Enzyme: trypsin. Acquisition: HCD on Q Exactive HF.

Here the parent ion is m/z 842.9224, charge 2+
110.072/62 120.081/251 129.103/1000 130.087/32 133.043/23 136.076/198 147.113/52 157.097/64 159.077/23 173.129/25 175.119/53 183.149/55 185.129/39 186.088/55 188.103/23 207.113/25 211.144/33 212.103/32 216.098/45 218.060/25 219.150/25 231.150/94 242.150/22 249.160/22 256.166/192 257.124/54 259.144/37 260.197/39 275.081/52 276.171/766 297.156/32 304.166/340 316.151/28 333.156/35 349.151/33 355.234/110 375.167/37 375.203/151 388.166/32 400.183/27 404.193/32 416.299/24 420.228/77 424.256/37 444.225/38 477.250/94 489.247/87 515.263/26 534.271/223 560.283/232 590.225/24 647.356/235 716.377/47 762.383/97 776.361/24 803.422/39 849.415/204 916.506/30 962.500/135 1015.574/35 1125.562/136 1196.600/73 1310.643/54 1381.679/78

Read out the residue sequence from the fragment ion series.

Precursor m/z = 842.9224, charge = 2+, neutral mass = 1683.830 Da.

y ladder, read from the C-terminal end, beginning with water plus a proton (19.018):
y1 147.113: +128.095 = K
y2 260.197: +113.084 = L/I
y3 420.228: +160.031 = C(+57.02)
y4 477.250: +57.022 = G
y5 534.271: +57.021 = G
y6 647.356: +113.085 = L/I
y7 762.383: +115.027 = D
y8 849.415: +87.032 = S
y9 962.500: +113.085 = L/I
y10 1125.562: +163.062 = Y
y11 1196.600: +71.038 = A
y12 1310.643: +114.043 = N
y13 1381.679: +71.036 = A
From the last y ion up to MH+: 303.16 = a gap consistent with F + R

Stepping through the b ions from the N-terminus, beginning from a proton (1.007):
b1 157.097: +156.090 = V with the terminal +57.02
b2 304.166: +147.069 = F
b3 375.203: +71.037 = A
b4 489.247: +114.044 = N
b5 560.283: +71.036 = A

[+57.0215]-VFANAYLSDLGGC[+57.0215]IK, calculated mass 1683.829 Da, is the peptide that was matched. The ladders do not distinguish L from I.

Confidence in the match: 90%
Assigned peaks:
120.081,imm F
129.103,a1
130.087,y1-NH3
133.043,imm C(cam)
136.076,imm Y
147.113,y1
157.097,b1
186.088,int. AN
218.060,int. GC[+57.0215]
257.124,int. ANA
260.197,y2
275.081,int. GGC[+57.0215]
276.171,a2
304.166,b2
316.151,int. LSD
333.156,int. FAN
349.151,int. NAY
375.203,b3
388.166,int. LGGC[+57.0215]
404.193,int. FANA
420.228,y3
477.250,y4
489.247,b4
534.271,y5
560.283,b5
647.356,y6
762.383,y7
849.415,y8
962.500,y9
1125.562,y10
1196.600,y11
1310.643,y12
1381.679,y13